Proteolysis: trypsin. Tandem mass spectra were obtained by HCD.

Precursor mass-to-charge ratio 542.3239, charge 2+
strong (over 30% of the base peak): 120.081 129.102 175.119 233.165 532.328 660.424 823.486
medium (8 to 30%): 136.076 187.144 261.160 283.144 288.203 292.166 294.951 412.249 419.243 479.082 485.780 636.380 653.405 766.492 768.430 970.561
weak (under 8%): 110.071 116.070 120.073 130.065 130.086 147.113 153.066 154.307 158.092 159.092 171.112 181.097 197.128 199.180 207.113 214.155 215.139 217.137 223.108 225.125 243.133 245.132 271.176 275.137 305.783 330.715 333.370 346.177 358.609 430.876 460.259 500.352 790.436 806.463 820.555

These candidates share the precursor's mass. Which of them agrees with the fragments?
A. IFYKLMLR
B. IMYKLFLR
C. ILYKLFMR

A
Count of matched b and y ions: 11 for A, 5 for B and 3 for C.

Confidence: almost certain
Fragment assignments:
m/z 120.081: immonium F
m/z 136.076: immonium Y
m/z 158.092: y1-NH3
m/z 175.119: y1
m/z 217.137: int. LM-CO
m/z 233.165: a2
m/z 245.132: int. LM
m/z 261.160: b2
m/z 271.176: y2-NH3
m/z 288.203: y2
m/z 292.166: int. YK
m/z 330.715: y5^2
m/z 412.249: y6^2
m/z 419.243: y3
m/z 485.780: y7^2
m/z 532.328: y4
m/z 660.424: y5
m/z 806.463: y6-NH3
m/z 823.486: y6
m/z 970.561: y7